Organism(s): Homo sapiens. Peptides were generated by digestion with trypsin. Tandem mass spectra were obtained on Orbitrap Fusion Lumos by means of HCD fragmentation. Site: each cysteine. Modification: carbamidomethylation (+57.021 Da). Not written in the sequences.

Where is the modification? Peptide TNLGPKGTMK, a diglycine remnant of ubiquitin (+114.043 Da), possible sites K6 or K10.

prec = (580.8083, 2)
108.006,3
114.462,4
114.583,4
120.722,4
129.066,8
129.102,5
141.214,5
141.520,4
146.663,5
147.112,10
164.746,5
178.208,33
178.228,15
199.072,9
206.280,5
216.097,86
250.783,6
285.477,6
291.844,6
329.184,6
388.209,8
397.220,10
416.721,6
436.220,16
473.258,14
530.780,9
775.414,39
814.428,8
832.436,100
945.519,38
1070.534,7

It is K6, and not K10, that fits y1 at 147.112 and y4 at 436.220. The location is K6: TNLGPK[+114.0429]GTMK.

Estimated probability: 0.99
Fragment annotation: y1-H2O 129.102, y1 147.112, b2-NH3 199.072, b2 216.097, b3 329.184, y6^2+ 388.209, GPK[+114.0429] internal 397.220, y7^2+ 416.721, y4 436.220, y8^2+ 473.258, y6 775.414, y7-H2O 814.428, y7 832.436, y8 945.519